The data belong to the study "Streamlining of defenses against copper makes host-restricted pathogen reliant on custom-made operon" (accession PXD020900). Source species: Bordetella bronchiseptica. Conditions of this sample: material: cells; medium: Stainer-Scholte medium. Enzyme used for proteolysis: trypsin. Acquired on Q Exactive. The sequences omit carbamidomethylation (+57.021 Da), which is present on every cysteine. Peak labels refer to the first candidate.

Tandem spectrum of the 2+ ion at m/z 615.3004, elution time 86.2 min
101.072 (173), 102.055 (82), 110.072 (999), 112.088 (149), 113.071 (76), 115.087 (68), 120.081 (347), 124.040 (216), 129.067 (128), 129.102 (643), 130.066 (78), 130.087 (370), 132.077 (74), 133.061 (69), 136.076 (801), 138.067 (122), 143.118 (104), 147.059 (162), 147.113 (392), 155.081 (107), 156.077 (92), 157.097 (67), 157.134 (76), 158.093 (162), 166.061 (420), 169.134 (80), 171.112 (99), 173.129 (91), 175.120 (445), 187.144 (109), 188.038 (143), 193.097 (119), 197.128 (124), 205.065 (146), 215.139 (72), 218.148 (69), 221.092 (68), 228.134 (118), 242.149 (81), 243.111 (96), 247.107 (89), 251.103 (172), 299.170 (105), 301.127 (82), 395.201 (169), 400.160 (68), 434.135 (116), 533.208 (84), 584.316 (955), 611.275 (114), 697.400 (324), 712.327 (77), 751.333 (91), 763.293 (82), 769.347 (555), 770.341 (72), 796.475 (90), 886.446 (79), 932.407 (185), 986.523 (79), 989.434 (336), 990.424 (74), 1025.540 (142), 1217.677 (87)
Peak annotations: 175.120 y(1) +R, 584.316 y(6), 697.400 y(7) +L, 796.475 y(8) +V, 1025.540 y(10) +ND, 205.065 b(2) +GM(+15.99), 434.135 b(4) +ND, 533.208 b(5) +V, 158.093 y(1)-NH3, 112.088 immonium R-NH3
Rank 1: GM(+15.99)NDVLPGPSAR
Conf.: 90%
Bond coverage: 5 of 11
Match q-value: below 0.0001
From protein: Histidine--tRNA ligase (hisS, Q7WHN1)
Position in protein: 13-24